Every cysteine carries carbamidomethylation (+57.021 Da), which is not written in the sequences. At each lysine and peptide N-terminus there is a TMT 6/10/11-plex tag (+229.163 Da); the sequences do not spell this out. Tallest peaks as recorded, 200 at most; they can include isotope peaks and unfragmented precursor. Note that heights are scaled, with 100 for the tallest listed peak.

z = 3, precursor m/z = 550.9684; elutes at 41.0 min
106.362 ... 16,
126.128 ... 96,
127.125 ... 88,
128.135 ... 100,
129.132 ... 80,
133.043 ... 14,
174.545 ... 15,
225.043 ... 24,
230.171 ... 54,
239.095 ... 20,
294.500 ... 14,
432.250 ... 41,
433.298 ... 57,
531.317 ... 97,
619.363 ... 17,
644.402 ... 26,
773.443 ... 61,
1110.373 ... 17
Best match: AMVLEVCGEGK
Probability: 0.99
Modifications: only the fixed ones | Error: -3.2 ppm | Matched intensity: 87% | Backbone bonds with an ion: 6 of 10 | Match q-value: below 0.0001 | Taxon: Danio rerio | Precursor neutral mass: 1649.883 Da | Order taken from the database: A1-M2, V6-C7, G8-E9, G10-K11
Assignments:
mz,ion
126.128,reporter
127.125,reporter
128.135,reporter
129.132,reporter
133.043,imm(C(cam))
230.171,cleaved tag
432.250,b2
433.298,y2
531.317,b3
619.363,y4
644.402,b4
773.443,b5

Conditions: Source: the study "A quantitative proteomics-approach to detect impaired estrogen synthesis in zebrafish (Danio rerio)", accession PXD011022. Sample species: Danio rerio. Sample details: material: testis; time: 21 days exposure. Protease: trypsin. Instrument used: Q Exactive.